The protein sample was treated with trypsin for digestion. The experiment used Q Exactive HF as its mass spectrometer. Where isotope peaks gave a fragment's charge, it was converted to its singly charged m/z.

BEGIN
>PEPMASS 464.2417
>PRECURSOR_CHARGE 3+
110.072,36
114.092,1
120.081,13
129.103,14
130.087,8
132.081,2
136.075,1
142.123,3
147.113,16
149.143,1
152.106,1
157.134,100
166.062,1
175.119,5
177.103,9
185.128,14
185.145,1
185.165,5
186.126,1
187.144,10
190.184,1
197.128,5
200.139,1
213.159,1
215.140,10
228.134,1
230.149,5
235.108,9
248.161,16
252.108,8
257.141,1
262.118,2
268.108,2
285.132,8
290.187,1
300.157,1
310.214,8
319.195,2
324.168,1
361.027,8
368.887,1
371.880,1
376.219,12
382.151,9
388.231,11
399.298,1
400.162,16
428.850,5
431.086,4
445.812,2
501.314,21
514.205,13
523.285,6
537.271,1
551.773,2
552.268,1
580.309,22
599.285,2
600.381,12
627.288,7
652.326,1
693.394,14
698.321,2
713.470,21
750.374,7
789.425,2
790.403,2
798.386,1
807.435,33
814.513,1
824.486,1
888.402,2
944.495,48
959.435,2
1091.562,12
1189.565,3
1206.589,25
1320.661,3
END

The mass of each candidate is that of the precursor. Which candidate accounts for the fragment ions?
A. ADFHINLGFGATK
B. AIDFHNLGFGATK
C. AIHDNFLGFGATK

B, peptide AIDFHNLGFGATK.

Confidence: high, 99%
Annotated peaks: 147.113 y1, 248.161 y2, 319.195 y3, 376.219 y4, 523.285 y5, 580.309 y6, 693.394 y7, 807.435 y8, 944.495 y9, 1091.562 y10, 1206.589 y11, 185.128 b2, 300.157 b3, 698.321 b6, 129.103 y1-18, 130.087 y1-17, 230.149 y2-18, 789.425 y8-18, 790.403 y8-17, 1189.565 y11-17, 157.134 a2, 200.139 internal NL-28, 228.134 internal NL, 252.108 internal HN, 262.118 internal GFG, 400.162 internal DFH, 514.205 internal DFHN, 110.072 imm(H), 120.081 imm(F)